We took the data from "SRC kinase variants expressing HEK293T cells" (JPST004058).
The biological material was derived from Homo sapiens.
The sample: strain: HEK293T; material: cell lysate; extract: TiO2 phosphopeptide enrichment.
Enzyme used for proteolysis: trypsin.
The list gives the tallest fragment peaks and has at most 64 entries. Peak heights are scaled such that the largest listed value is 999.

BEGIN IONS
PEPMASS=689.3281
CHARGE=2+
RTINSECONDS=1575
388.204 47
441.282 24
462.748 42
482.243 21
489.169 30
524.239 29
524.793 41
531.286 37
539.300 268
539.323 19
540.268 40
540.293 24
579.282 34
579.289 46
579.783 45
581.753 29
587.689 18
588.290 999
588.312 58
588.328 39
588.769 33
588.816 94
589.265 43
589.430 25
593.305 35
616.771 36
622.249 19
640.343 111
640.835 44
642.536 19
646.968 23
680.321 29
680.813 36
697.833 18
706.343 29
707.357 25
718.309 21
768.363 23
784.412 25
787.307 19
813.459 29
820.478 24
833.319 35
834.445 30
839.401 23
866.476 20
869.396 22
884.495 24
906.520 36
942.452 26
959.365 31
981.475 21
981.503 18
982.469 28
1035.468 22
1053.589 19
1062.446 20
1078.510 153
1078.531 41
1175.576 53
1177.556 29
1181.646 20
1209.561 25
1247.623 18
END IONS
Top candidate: MAPPVDDLS(+79.97)PKK
How sure: 90%
Formula: C57H97N14O21PS
Calculated mass: 1376.6411 Da
Backbone bonds with an ion: 4 of 11
Protein match: PHD finger protein 3 (PHF3, Q92576)
Precursor neutral mass: 1376.642 Da
Order taken from the database: M1-A2, V5-L8, S9-K12
Ions assigned: {"y8+": 981.475, "y9+": 1078.510, "y10+": 1175.576, "y10++": 588.290, "b8+": 839.401, "y4-H3PO4+": 441.282, "y7-H3PO4+": 784.412, "y10-H3PO4++": 539.300, "y10-H2O++": 579.282, "y10-NH3++": 579.783, "parent-H3PO4++": 640.343, "parent-H2O++": 680.321, "parent-NH3++": 680.813, "internal PPVDD": 524.239, "internal PVDDL": 540.268}